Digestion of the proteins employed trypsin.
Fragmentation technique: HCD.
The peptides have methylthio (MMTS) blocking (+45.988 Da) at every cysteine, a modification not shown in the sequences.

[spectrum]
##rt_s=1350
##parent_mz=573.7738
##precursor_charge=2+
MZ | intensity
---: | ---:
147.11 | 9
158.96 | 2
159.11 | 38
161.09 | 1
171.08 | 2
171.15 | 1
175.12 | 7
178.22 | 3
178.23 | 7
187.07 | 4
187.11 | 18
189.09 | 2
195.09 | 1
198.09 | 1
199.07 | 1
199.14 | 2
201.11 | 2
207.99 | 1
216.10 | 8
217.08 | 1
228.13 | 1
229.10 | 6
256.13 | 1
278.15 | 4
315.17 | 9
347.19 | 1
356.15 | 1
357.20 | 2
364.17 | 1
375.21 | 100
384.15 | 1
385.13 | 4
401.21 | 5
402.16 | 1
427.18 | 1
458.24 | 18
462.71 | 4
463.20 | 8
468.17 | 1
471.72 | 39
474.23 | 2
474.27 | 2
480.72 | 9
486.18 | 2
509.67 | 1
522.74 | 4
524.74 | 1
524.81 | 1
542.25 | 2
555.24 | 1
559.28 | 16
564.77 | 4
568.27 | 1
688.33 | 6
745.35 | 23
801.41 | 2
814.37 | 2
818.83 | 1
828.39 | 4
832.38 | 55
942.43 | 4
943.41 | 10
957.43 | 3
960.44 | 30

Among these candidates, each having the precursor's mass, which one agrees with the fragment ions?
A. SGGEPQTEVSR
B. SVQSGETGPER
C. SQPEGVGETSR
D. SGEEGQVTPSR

Selected: B, SVQSGETGPER.

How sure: firm, 99%
Assigned peaks:
y8: 832.38
y9-H2O(2+): 471.72
a2: 159.11
y9: 960.44
y7: 745.35
y4: 458.24
b2: 187.11
y5: 559.28
y9-NH3: 943.41
y9(2+): 480.72
b3: 315.17
QS internal: 216.10
y1: 175.12
y6: 688.33
y3: 401.21
y9-H2O: 942.43
GE internal: 187.07
parent-H2O(2+): 564.77
y8-H2O: 814.37
y7-H2O(2+): 364.17
QS-H2O internal: 198.09
QSGE internal: 402.16
VQ internal: 228.13
TGP internal: 256.13